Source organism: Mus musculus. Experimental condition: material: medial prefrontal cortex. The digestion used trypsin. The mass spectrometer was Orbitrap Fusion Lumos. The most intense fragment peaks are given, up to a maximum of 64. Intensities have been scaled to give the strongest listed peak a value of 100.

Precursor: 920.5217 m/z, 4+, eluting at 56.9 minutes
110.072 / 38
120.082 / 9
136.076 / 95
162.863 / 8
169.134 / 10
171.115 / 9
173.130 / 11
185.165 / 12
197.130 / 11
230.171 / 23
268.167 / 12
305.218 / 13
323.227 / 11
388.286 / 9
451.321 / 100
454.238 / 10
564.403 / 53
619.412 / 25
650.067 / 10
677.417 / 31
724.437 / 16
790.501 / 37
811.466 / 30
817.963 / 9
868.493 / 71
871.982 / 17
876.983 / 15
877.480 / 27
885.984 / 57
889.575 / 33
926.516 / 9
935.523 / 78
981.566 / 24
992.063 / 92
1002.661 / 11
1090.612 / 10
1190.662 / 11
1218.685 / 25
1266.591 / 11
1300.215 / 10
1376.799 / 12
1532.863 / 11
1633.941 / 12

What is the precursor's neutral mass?
3678.058 Da; that is (m/z − 1.00728) times 4.

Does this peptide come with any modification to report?
Yes, it has a TMTpro tag on the N-terminus, carbamidomethylation on C28 and a TMTpro tag on K30.

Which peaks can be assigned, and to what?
{"110.072": "imm. H", "136.076": "imm. Y", "169.134": "int(PV-CO)", "171.115": "int(GI)", "197.130": "int(PV)", "268.167": "int(PVA)", "305.218": "tag ion", "451.321": "y1", "564.403": "y2", "677.417": "b4", "724.437": "y3", "790.501": "b5", "811.466": "y4", "868.493": "y5", "876.983": "b15-H2O++", "877.480": "b15-H2O++ isotope", "885.984": "b15++", "889.575": "b6", "926.516": "b16-H2O++", "935.523": "b16++", "981.566": "y6", "992.063": "b17++", "1002.661": "b7", "1218.685": "b22++", "1300.215": "b23++", "1532.863": "b13"}

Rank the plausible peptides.
(+304.21)-TLTGIVIDSGDGVTHVIPVAEGYVIGSC(+57.02)IK(+304.21)
Certainty: 0.90

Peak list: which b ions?
b4, b5, b6, b7, b13, b15, b16, b17, b22 and b23.

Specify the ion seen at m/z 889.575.
The peak at m/z 889.575 comes from b6, that is, the first 6 residues (TLTGIV), charge 1+.

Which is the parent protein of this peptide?
Actin-related protein 3B (Actr3b, Q641P0), residues 162 to 191.